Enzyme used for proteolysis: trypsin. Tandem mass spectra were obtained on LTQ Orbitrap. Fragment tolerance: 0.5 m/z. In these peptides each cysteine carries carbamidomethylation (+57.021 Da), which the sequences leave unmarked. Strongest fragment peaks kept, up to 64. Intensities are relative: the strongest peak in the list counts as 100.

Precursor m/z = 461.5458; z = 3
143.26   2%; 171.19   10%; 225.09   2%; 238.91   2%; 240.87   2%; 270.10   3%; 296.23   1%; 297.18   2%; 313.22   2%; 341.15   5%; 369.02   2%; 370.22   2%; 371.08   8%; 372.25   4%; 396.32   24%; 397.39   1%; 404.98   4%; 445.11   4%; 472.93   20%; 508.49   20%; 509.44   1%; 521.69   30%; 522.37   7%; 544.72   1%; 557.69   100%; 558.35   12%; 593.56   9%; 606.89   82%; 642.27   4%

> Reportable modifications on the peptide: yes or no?
Yes, the peptide carries phosphorylation on S7 and phosphorylation on S11.

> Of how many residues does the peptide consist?
13 residues long.

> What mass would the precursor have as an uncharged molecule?
1381.616 Da = 3 × (m/z − 1.00728).

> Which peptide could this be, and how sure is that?
VAVAPPS(ph)RPGS(ph)GK
Confidence: confident

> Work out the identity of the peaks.
b2	171.19
b3	270.10
y3	371.08
y11+++	404.98
y9-H3PO4++ or y8++	472.93
y10-H3PO4++	508.49
y9++	521.69
y10++ or y11-H3PO4++	557.69
y12-H3PO4++	593.56
y11++	606.89
y12++	642.27

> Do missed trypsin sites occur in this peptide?
No, none.

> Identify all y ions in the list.
y3, y9, y11 and y12.

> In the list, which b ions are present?
b2 and b3.

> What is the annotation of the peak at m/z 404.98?
For m/z 404.98, the assignment is y11+++: the last 11 residues (VAPPSRPGSGK), charge 3+.